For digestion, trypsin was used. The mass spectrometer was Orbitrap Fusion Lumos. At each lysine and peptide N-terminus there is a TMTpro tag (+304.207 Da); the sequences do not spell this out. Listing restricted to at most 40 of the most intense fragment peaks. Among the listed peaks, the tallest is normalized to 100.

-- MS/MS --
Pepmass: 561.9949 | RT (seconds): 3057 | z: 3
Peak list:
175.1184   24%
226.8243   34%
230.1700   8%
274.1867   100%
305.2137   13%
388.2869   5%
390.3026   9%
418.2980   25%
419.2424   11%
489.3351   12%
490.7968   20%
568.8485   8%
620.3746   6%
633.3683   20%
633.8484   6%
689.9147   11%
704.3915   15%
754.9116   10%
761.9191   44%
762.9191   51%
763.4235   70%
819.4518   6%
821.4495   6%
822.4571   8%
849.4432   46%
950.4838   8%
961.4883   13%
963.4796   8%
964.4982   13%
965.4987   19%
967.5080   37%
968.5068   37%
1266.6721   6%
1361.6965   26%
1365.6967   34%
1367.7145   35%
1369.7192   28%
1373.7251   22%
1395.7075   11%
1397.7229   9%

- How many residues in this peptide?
  It has 9 residues.

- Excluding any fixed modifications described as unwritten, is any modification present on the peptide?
  No, there is none to report.

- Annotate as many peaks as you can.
  418.2980 → b1
175.1184 → y1
490.7968 → y5++
633.3683 → b6++
704.3915 → b4
305.2137 → intact tag
419.2424 → y3
689.9147 → b7++
390.3026 → a1
568.8485 → b5++
1266.6721 → y8
633.8484 → y8++

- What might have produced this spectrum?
  INGDKEIMR (high, 99%)

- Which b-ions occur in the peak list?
  b1, b4, b5, b6 and b7.